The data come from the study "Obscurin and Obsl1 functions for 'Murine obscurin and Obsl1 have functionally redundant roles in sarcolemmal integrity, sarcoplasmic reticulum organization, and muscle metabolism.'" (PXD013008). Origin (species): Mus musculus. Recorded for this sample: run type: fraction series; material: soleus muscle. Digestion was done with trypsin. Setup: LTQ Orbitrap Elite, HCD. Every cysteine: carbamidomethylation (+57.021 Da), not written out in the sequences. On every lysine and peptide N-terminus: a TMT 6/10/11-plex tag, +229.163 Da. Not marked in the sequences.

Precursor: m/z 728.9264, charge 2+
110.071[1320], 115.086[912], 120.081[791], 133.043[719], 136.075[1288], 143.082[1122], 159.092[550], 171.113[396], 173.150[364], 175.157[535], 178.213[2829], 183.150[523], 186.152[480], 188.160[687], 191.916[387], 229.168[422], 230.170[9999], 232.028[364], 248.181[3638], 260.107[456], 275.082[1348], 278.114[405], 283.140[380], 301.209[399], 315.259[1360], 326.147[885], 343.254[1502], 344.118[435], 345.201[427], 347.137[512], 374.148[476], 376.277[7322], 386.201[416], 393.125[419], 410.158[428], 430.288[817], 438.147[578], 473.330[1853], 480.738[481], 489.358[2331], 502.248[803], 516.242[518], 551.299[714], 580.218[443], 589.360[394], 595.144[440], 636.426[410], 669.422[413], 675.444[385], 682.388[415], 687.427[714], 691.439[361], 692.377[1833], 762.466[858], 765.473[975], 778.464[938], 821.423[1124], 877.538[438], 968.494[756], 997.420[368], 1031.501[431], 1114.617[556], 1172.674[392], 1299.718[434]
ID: ISFDEFIK
Match confidence: high, 99%
Alternative assignments: none in contention
Mods: only the fixed ones | Theoretical neutral mass: 1455.8379 Da | Share of listed intensity explained: 44% | Backbone bonds with an ion: 6 of 7 | Protein match: Plastin-2 (Lcp1, Q61233)
Assigned peaks:
376.277 y1
489.358 y2
636.426 y3
765.473 y4
343.254 b1
430.288 b2
692.377 b4
821.423 b5
968.494 b6
315.259 a1
120.081 immonium F
230.170 intact tag